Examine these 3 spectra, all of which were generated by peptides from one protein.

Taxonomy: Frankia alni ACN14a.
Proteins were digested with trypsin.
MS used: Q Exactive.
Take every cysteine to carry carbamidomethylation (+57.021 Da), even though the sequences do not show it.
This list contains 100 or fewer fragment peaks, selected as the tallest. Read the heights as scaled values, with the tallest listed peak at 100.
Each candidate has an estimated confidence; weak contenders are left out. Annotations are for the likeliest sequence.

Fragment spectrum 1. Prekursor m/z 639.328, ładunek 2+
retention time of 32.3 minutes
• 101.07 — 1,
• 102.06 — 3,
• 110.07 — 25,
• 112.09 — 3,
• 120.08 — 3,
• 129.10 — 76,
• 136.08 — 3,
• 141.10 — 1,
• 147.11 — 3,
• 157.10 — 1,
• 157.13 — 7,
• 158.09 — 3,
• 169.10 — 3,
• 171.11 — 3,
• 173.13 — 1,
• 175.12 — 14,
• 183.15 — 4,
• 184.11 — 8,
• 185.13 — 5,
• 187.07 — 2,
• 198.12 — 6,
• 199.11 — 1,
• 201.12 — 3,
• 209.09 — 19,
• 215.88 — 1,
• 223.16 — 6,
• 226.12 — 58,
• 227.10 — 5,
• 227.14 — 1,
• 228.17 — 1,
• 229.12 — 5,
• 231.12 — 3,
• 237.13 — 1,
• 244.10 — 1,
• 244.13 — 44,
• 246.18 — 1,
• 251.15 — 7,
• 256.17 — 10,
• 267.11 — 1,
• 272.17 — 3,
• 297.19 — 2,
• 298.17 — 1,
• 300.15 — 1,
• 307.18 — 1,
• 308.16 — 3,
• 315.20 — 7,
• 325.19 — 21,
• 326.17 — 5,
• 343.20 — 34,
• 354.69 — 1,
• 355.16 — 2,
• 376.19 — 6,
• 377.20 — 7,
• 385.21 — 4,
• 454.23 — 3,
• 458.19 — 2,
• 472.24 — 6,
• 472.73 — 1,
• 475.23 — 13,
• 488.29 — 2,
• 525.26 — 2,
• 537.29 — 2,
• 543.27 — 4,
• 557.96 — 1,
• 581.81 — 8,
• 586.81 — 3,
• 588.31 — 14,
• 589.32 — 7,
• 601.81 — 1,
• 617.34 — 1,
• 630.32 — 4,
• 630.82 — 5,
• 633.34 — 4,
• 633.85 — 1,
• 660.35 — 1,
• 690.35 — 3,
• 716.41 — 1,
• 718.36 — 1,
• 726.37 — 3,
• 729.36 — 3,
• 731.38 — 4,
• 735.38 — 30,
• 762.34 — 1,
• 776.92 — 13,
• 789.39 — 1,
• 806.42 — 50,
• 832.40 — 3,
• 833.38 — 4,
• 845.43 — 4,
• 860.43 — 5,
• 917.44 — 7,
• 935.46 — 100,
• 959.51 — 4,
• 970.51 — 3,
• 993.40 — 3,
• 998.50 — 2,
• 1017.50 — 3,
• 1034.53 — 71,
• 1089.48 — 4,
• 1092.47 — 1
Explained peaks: 935.46 is y8, 1034.53 is y9, 226.12 is b2-H2O, 806.42 is y7, 244.13 is b2, 343.20 is b3, 735.38 is y6, 325.19 is b3-H2O, 588.31 is y5, 475.23 is y4, 581.81 is y10^2, 315.20 is a3, 917.44 is y8-H2O, 472.24 is b4, 630.82 is prec-NH3^2, 229.12 is VE internal, 227.10 is b2-NH3, 326.17 is b3-NH3, 630.32 is prec-H2O^2, 543.27 is b5, 120.08 is Imm-F, 102.06 is Imm-E, 201.12 is VE-CO internal, 1017.50 is y9-NH3, 454.23 is b4-H2O, 112.09 is Imm-R-NH3, 690.35 is b6, 537.29 is b9^2, 187.07 is y2-H2O, 525.26 is b5-H2O, 228.17 is KV internal, 300.15 is VEA internal, 601.81 is b10^2, 789.39 is y7-NH3
ID: DKVEAFIRNEG (confident)

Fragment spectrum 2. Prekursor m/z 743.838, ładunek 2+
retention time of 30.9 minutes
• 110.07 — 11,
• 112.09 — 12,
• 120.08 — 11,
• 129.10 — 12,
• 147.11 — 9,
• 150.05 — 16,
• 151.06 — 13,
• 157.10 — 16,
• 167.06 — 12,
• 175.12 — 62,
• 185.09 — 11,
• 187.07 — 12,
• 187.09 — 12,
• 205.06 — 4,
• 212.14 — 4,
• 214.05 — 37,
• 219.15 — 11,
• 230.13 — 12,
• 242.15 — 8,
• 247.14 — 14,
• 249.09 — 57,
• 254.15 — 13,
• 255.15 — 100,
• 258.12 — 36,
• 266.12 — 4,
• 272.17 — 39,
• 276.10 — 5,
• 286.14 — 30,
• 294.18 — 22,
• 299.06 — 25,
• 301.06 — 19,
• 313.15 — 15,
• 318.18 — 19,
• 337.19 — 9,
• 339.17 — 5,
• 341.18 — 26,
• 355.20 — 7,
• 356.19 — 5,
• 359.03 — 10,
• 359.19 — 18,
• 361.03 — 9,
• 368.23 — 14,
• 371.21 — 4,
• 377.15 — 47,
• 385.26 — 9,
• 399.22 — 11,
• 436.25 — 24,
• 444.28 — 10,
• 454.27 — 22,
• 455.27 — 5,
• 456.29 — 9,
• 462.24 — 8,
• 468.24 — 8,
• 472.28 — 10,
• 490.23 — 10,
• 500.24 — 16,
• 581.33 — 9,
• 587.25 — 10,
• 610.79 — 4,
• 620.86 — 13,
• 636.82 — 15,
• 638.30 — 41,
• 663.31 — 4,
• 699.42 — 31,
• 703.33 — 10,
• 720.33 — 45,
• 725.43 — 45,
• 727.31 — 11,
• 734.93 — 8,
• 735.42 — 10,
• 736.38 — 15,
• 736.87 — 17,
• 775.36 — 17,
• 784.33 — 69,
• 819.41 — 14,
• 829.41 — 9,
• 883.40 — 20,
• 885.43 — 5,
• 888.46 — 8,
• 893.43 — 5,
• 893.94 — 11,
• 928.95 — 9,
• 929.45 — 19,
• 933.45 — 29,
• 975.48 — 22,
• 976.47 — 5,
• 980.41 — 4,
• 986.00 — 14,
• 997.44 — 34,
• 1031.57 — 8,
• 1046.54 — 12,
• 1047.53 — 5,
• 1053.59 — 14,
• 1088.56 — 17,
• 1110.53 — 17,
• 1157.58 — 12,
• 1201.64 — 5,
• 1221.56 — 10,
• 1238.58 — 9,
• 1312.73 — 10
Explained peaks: 784.33 is y7, 249.09 is b2, 377.15 is b3, 720.33 is y7-CH4SO, 997.44 is y9, 933.45 is y9-CH4SO, 294.18 is y2, 883.40 is y8, 1110.53 is y10, 313.15 is b3-CH4SO, 129.10 is y1-H2O, 727.31 is y6, 120.08 is Imm-F, 185.09 is b2-CH4SO, 490.23 is b4, 1221.56 is y11-NH3, 587.25 is b5-NH3, 1238.58 is y11, 147.11 is y1, 356.19 is QLN internal, 610.79 is y11-H2O^2, 980.41 is y9-NH3, 663.31 is y6-CH4SO
ID: TM(ox)QLNVGGNM(ox)DFK (confident)

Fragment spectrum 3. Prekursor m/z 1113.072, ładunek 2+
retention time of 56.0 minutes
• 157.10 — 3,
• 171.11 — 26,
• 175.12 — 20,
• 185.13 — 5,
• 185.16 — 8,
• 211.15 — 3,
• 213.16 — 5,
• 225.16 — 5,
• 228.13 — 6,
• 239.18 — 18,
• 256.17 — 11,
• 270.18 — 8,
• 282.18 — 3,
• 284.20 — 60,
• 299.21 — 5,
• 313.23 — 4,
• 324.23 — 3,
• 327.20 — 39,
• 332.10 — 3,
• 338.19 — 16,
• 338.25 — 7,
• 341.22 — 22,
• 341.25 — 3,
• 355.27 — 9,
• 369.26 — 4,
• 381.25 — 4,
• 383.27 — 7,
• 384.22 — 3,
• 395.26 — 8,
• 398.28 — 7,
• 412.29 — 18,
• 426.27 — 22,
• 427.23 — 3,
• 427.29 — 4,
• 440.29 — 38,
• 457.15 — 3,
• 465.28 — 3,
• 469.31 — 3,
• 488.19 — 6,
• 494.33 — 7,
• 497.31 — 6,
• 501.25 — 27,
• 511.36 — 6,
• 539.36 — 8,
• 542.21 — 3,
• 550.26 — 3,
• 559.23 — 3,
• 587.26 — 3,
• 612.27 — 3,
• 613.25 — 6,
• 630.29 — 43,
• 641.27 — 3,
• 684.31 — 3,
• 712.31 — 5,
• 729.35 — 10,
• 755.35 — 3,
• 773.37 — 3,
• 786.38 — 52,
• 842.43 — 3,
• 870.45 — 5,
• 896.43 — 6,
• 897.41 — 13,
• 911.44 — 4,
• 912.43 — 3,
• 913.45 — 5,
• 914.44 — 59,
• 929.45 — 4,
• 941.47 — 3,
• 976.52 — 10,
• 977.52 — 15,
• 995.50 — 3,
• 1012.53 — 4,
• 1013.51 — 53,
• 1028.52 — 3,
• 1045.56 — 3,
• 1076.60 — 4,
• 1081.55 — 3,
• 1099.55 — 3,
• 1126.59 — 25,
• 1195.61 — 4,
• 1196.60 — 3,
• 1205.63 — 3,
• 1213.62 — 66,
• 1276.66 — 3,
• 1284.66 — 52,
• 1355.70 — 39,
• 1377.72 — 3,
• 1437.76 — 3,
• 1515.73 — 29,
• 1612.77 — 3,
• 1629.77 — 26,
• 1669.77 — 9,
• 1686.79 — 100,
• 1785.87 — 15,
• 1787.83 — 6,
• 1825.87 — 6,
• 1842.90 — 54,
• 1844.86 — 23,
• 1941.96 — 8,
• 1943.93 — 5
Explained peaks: 1686.79 is y15, 1213.62 is y10, 284.20 is b3, 914.44 is y7, 1842.90 is y17, 1013.51 is y8, 786.38 is y6, 1284.66 is y11, 630.29 is y4, 1355.70 is y12, 440.29 is b5, 1515.73 is y13, 501.25 is y3, 171.11 is b2, 1629.77 is y14, 1126.59 is y9, 341.22 is LVQ internal, 175.12 is y1, 412.29 is a5, 338.19 is y2, 1785.87 is y16, 897.41 is y7-NH3, 256.17 is VGV internal, 729.35 is y5, 1669.77 is y15-NH3, 355.27 is a4, 1941.96 is y18, 270.18 is IVG internal, 539.36 is b6, 185.16 is IV-CO internal, 383.27 is b4, 1825.87 is y17-NH3, 228.13 is VQ internal, 896.43 is y7-H2O, 511.36 is a6, 213.16 is IV internal, 870.45 is b9, 185.13 is AI internal, 1195.61 is b13-NH3, 1012.53 is b11, 157.10 is VG internal, 1196.60 is y10-NH3, 332.10 is GNC internal, 1081.55 is b12-H2O, 995.50 is b11-NH3, 1099.55 is b12
ID: VAIVGVGNCAASLVQGVEYYR (confident)

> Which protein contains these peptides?
1L-myo-inositol-1-phosphate synthase (FRAAL6860, Q0RAQ7).

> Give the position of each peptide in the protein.
VAIVGVGNCAASLVQGVEYYR (6-26), TMQLNVGGNMDFK (213-225), DKVEAFIRNEG (347-357).

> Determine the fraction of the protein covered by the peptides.
45/357 residues (13%).